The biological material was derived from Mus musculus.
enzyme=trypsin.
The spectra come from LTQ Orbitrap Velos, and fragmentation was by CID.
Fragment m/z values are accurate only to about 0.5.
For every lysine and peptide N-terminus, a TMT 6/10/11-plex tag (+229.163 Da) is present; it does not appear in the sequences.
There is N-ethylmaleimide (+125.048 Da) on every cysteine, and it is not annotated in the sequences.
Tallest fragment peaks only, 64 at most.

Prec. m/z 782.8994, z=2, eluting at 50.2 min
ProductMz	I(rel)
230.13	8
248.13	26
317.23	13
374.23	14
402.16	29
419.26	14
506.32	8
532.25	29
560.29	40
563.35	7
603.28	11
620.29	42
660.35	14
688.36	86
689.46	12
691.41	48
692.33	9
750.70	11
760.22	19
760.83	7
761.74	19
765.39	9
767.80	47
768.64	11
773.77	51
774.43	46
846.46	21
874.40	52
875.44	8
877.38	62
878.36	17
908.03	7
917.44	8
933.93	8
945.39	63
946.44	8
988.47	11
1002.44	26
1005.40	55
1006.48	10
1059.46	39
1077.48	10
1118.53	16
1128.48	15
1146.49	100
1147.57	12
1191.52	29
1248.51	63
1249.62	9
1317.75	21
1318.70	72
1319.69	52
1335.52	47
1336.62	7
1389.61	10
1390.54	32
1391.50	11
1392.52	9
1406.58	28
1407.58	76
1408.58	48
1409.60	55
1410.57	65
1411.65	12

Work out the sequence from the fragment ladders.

With m/z 782.8994 and charge 2+, the precursor has a neutral mass of 1563.784 Da.

For the y series, read from the C-terminus and start from water plus a proton (19.018):
y? 419.26: +400.24 = an open gap
y? 506.32: +87.06 = S
y? 563.35: +57.03 = G
y? 620.29: +56.94 = G
y? 691.41: +71.12 = A
y? 877.38: +185.97 = W
y? 1005.40: +128.02 = Q
y? 1191.52: +186.12 = W
y? 1248.51: +56.99 = G
Mass difference, last y ion to MH+: 316.28 = S with the terminal +229.16

b series | from N-terminus | start H+ (1.007):
b1 317.23: +316.22 = S with the terminal +229.16
b2 374.23: +57.00 = G
b3 560.29: +186.06 = W
b4 688.36: +128.07 = Q
b5 874.40: +186.04 = W
b6 945.39: +70.99 = A
b7 1002.44: +57.05 = G
b8 1059.46: +57.02 = G
b9 1146.49: +87.03 = S
b11 1390.54: +244.05 = a gap (could be D + E, or F + P, or L/I + M, or M(+15.99) + P, in either order)
What is left from the last b ion to MH+ less water: 156.24 = R

Combined: SGWQWAGGS<gap 244.05>R. These steps give only the mass of each gap.

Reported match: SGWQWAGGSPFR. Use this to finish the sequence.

244.05 = PF (calculated 244.121)
The peptide's calculated mass is 1563.779 Da.

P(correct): 99%
Fragment annotation: b9 = 1146.49, b4 = 688.36, y11 = 1248.51, b6 = 945.39, y8 = 877.38, y9 = 1005.40, b5 = 874.40, p-H2O 2+ = 773.77, y7 = 691.41, y6 = 620.29, b3 = 560.29, b8 = 1059.46, b11 = 1390.54, y3-NH3 = 402.16, a3 = 532.25, y10 = 1191.52, b7 = 1002.44, a5 = 846.46, y8 M+1 = 878.36, a9 = 1118.53, b9-H2O = 1128.48, b2 = 374.23, y3 = 419.26, a4 = 660.35, b1 = 317.23, b4 M+1 = 689.46, b9 M+1 = 1147.57, y9-NH3 = 988.47, b11 M+1 = 1391.50, y6-NH3 = 603.28, y9 M+1 = 1006.48, y7 M+1 = 692.33, y11 M+1 = 1249.62, b5 M+1 = 875.44, y4 = 506.32, b6 M+1 = 946.44, a6 = 917.44, y5 = 563.35